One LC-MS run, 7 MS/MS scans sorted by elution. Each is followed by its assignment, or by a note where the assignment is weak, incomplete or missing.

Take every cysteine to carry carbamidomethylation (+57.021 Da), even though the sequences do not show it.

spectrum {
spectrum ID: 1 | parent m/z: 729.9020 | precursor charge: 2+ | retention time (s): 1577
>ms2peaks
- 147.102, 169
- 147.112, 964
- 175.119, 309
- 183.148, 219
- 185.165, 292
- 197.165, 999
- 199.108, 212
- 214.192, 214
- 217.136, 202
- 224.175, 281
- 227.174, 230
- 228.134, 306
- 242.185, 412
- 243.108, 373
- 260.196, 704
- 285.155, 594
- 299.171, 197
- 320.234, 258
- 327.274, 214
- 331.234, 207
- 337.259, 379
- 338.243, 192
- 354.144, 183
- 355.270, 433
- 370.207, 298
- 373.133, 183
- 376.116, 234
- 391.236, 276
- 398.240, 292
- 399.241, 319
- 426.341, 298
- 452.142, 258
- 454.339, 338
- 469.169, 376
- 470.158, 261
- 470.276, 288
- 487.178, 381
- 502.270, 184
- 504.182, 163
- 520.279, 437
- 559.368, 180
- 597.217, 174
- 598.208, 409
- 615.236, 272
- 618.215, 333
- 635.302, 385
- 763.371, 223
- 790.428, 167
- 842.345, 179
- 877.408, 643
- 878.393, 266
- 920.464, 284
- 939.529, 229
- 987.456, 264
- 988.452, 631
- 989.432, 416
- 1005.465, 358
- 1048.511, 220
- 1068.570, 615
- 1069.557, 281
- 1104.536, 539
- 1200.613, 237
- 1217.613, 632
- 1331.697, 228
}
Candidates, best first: no confident match

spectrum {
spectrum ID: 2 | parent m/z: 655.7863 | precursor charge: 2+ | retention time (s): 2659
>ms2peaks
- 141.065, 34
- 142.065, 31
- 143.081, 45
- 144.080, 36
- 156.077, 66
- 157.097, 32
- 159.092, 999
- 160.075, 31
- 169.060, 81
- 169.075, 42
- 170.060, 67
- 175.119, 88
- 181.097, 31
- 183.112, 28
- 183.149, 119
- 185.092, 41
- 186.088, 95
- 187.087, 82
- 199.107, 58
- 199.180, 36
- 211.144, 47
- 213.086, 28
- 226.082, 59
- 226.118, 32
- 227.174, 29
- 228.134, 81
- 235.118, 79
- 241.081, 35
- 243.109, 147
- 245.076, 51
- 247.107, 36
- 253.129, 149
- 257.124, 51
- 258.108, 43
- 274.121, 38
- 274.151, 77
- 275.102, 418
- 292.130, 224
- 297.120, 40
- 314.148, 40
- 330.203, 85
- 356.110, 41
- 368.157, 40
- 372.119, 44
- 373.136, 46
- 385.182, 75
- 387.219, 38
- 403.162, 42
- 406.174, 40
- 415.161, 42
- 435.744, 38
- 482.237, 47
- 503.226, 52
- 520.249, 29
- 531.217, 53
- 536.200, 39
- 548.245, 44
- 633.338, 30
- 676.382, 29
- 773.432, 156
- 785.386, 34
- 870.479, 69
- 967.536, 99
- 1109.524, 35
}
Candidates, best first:
* AANQYQEDVWS [80%]
Fragment annotation: 159.09: immonium W; 292.13: y2; 385.18: b4; 531.22: b5-NH3; 257.12: b3; 373.14: internal QED; 143.08: b2; 548.25: b5; 406.17: internal NQY; 368.16: b4-NH3; 314.15: internal ANQ; 536.20: internal YQED; 274.12: y2-H2O; 520.25: a5

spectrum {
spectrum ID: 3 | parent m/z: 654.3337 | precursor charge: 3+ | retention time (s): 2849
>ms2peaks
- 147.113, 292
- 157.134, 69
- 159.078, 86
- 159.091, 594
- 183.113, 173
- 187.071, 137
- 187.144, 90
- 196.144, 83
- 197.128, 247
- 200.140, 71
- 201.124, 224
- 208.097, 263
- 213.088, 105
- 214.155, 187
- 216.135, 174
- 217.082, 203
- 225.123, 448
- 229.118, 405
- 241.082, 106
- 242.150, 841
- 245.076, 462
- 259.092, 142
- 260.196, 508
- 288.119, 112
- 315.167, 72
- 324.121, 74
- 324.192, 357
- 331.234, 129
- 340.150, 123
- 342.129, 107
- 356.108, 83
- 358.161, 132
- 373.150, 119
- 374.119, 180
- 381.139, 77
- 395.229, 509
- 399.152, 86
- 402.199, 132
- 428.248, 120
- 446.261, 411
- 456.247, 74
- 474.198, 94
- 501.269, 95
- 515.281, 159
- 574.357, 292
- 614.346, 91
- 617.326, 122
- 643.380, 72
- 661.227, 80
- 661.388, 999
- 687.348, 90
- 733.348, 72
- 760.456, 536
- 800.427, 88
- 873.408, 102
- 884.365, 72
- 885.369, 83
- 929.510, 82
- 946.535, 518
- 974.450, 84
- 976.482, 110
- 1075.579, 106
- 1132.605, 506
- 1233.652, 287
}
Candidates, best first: no confident match

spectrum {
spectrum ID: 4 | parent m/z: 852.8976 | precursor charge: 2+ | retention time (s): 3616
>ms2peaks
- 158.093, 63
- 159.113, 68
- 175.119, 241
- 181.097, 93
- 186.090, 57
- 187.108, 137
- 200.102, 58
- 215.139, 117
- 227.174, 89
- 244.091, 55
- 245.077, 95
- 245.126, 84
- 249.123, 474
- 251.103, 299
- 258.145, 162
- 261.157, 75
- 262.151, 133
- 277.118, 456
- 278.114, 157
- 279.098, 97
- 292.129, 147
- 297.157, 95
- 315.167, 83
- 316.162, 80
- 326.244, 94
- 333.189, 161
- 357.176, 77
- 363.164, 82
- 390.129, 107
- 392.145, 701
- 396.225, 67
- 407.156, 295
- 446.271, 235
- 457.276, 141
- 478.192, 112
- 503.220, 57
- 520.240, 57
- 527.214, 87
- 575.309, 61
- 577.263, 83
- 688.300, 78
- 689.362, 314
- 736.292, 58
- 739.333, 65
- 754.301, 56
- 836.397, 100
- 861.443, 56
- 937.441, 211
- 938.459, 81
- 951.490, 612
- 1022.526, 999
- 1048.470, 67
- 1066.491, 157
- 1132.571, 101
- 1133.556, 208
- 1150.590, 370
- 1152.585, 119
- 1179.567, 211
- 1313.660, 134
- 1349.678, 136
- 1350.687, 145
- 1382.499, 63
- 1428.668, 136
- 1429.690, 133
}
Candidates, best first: no peptide assigned

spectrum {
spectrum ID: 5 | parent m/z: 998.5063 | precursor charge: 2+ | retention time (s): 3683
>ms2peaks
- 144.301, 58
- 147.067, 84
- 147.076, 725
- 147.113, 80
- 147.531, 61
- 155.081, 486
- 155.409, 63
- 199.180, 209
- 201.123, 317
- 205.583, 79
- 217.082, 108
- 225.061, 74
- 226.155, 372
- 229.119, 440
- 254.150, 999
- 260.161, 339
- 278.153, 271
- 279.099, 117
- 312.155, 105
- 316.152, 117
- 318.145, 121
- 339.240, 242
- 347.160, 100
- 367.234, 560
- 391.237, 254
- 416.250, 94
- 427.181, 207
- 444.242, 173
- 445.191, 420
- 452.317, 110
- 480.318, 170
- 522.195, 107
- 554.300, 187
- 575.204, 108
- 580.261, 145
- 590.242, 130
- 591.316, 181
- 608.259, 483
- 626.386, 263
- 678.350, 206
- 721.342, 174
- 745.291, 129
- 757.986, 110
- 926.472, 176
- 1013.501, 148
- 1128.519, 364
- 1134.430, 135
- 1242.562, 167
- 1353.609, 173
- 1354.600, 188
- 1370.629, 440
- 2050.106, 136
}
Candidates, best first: unknown

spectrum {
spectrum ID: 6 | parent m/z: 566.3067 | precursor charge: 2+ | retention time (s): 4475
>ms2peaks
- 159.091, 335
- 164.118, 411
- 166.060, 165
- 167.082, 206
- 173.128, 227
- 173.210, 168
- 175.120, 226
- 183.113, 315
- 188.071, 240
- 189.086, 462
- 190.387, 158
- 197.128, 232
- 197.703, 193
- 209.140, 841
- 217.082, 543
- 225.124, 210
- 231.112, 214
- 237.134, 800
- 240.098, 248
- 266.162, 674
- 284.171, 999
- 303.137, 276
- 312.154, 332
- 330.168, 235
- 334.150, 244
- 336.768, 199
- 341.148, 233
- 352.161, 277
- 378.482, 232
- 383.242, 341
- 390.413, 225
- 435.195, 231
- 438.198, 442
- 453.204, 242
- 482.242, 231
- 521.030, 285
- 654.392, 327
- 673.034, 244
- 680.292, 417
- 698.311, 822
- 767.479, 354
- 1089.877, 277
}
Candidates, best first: no confident match

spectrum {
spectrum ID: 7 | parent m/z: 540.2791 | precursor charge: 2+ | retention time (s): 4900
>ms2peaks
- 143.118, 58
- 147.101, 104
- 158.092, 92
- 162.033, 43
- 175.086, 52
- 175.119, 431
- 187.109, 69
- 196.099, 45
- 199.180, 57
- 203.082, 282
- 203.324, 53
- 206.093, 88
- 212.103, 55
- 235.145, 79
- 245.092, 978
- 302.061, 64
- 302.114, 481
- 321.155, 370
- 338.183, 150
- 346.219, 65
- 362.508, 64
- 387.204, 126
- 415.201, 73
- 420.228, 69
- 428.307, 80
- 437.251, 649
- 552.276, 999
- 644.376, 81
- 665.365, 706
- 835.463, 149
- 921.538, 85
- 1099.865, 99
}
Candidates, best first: unidentified

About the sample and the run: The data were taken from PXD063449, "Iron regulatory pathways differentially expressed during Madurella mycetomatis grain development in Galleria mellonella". The sample originates from Madurella mycetomatis. Recorded for this sample: strain: MM55; material: mycelia; treatment: iron limitation; time: 7 days; medium: iron-deplete yeast nitrogen base with glucose and glutamine, pH 6.5; extract: SDS lysate, FASP tryptic digest. Proteolytic enzyme: trypsin. The instrument in this experiment was Q Exactive; ions were fragmented by HCD.